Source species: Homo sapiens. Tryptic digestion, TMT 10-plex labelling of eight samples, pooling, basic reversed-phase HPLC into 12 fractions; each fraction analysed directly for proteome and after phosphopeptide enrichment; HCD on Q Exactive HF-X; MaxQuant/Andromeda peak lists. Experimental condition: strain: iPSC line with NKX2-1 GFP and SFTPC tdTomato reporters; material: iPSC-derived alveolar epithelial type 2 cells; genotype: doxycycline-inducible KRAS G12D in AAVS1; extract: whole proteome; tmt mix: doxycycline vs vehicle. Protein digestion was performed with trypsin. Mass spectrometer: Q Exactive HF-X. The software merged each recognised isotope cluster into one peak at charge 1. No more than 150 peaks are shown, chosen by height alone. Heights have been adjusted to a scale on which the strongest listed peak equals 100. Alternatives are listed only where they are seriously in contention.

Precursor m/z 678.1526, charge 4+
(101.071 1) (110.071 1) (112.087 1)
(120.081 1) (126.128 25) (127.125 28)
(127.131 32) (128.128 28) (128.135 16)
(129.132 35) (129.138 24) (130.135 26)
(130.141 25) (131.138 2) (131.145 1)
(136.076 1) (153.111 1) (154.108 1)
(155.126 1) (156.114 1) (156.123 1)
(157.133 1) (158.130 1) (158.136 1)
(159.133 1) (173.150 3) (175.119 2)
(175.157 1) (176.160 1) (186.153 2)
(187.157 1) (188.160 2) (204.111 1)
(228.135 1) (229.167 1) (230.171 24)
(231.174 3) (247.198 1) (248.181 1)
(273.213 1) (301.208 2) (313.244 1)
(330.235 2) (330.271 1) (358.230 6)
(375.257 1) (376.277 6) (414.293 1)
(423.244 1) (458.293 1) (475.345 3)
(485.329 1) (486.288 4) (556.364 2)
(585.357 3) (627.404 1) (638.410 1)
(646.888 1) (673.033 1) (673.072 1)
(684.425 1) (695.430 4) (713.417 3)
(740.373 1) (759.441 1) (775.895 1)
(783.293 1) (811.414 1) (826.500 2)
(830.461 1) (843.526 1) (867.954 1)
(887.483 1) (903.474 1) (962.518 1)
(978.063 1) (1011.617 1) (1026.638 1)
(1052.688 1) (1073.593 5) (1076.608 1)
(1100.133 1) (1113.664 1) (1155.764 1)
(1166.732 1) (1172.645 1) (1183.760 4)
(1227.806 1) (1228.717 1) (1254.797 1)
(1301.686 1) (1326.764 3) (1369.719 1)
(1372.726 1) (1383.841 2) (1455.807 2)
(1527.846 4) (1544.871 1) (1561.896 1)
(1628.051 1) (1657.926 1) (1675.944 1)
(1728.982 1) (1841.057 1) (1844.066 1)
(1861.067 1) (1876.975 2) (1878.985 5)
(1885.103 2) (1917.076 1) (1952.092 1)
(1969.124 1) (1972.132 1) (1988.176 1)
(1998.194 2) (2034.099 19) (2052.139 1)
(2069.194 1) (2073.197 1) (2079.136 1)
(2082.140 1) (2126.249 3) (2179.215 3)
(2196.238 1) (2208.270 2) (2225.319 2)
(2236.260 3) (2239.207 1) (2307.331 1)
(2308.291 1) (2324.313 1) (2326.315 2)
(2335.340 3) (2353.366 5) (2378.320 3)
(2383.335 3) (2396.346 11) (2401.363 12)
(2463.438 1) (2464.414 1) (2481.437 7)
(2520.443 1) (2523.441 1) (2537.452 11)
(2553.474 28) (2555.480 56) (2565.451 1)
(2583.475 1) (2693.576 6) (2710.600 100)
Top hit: [+229.1629]-QQVQLK[+229.1629]AEC[+57.0215]NK[+229.1629]GYVK[+229.1629] (confidence 0.90)
PTMs: a TMT 6/10/11-plex tag on the N-terminus, a TMT 6/10/11-plex tag on K6, carbamidomethylation on C9, a TMT 6/10/11-plex tag on K11 and a TMT 6/10/11-plex tag on K15
Elemental formula: C109[13C]16H209N27[15N]4O32S
Calculated mass: 2708.5819 Da
Backbone bonds with an ion: 14 of 14
From protein: Aprataxin (APTX, Q7Z2E3)
Protein positions: 57-71
Taxon: Homo sapiens
Residues whose order the peaks leave open: none
Ion assignments:
* 101.071 = imm. Q
* 126.128 = reporter
* 127.125 = reporter
* 127.131 = reporter
* 128.128 = reporter
* 128.135 = reporter
* 129.132 = reporter
* 129.138 = reporter
* 130.135 = reporter
* 130.141 = reporter
* 131.138 = reporter
* 131.145 = reporter
* 136.076 = imm. Y
* 230.171 = cleaved tag
* 231.174 = cleaved tag iso1
* 330.235 = a1+
* 358.230 = b1+
* 376.277 = y1+
* 458.293 = a2+
* 475.345 = y2+
* 486.288 = b2+
* 585.357 = b3+
* 638.410 = y3+
* 695.430 = y4+
* 713.417 = b4+
* 826.500 = b5+
* 1052.688 = y5+
* 1155.764 = a6+
* 1166.732 = y6+
* 1183.760 = b6+
* 1254.797 = b7+
* 1326.764 = y7+
* 1383.841 = b8+
* 1455.807 = y8+
* 1657.926 = b10+
* 2335.340 = y14-NH3+